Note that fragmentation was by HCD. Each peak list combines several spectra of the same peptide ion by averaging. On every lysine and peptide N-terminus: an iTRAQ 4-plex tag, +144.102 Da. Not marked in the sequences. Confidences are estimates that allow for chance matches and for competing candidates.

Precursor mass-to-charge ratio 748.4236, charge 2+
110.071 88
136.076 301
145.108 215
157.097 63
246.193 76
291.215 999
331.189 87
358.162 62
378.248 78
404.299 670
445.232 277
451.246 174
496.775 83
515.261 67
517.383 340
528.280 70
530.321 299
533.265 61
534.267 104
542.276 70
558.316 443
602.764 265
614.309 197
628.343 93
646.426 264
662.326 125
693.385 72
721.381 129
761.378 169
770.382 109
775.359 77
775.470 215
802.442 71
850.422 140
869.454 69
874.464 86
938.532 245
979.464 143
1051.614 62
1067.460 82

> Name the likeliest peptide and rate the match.
WNLYEEILK
Match probability: 0.99

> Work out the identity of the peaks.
{"Y immonium": 136.08, "whole tag": 145.11, "y1": 291.22, "b1": 331.19, "y2": 404.30, "b2": 445.23, "y3": 517.38, "a3": 530.32, "b3": 558.32, "y4": 646.43, "a4": 693.39, "b4": 721.38, "y5": 775.47, "b5": 850.42, "y6": 938.53, "b6": 979.46, "y7": 1051.61}

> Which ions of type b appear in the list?
b1, b2, b3, b4, b5 and b6.

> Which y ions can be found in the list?
y1, y2, y3, y4, y5, y6 and y7.

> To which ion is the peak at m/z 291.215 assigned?
The peak at m/z 291.215 is assigned to y1, which represents the last residue (K), charge 1+.